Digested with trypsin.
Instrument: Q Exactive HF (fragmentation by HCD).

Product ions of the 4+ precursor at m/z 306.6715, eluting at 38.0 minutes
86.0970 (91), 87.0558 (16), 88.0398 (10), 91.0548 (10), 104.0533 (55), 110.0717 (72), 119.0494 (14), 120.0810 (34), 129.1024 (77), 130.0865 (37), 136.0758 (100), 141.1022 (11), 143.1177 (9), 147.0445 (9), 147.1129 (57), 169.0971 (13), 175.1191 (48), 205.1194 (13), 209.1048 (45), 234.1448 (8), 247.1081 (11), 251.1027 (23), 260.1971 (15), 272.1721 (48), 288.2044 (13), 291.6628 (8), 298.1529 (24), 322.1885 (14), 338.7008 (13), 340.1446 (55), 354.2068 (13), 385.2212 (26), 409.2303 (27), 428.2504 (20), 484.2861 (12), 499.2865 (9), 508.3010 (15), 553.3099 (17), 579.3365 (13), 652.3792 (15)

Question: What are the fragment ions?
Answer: immonium L/I = 86.0970; immonium D = 88.0398; immonium H = 110.0717; immonium Y = 136.0758; int. PA-28 = 141.1022; int. PA = 169.0971; y1 = 175.1191; y3^2 = 205.1194; y2 = 272.1721; y6^2 = 338.7008; y9^3 = 354.2068; int. LRD = 385.2212; y3 = 409.2303; y4 = 508.3010; y5 = 579.3365

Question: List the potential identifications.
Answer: YLRDPAVHPR
How sure: 99%

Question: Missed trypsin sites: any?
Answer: Yes; the enzyme missed 1, after R3.